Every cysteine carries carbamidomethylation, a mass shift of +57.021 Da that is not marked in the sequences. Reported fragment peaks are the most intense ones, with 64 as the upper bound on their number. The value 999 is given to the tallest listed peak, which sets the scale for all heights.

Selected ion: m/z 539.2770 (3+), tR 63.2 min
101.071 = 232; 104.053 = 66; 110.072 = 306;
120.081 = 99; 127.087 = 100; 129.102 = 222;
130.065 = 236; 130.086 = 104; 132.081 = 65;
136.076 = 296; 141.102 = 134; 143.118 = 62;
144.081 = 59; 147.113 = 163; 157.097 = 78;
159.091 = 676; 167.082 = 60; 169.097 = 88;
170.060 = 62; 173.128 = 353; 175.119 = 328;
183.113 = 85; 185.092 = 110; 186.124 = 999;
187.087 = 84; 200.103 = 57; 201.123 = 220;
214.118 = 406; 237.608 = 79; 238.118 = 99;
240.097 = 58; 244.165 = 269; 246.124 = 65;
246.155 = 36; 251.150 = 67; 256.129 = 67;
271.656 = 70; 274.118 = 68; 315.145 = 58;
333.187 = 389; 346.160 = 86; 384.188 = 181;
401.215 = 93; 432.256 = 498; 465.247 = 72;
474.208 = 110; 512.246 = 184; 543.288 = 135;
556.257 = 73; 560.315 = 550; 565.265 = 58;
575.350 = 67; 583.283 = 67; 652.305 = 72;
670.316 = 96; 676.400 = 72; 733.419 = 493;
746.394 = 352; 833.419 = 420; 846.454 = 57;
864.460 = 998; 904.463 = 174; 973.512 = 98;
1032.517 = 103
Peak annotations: y1+ +R at 175.119; y2+ +A at 246.155; y3+ +S at 333.187; y4+ +V at 432.256; y5+ +Q at 560.315; y6+ +W at 746.394; y7+ +S at 833.419; y8+ +A at 904.463; y9+ +Q at 1032.517; b2+ +LS at 201.123; y5-NH3+ at 543.288; y5-H2O++ at 271.656; b2-H2O+ at 183.113; a2+ at 173.128; internal-PSA-H2O at 238.118; internal-PSA at 256.129; internal-PSAQ at 384.188; internal-PSAQQ at 512.246; internal-PSAQQA at 583.283; imm Q at 101.071; imm W at 159.091
Best candidate: LSPSAQQASWQVSAR (99%)
PTMs: none; Calculated monoisotopic mass: 1614.8114 Da; Precursor mass error: -1.4 ppm; Bond coverage: 10 of 14; Precursor neutral mass: 1614.809 Da

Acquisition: The sample material stems from Homo sapiens. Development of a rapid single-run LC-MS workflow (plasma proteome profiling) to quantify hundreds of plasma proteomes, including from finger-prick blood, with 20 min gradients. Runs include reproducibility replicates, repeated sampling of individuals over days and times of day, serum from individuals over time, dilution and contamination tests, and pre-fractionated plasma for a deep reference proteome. Experimental condition: extract: depleted plasma, basic reversed-phase peptide fraction; fraction: 8. Fragmentation mode: HCD.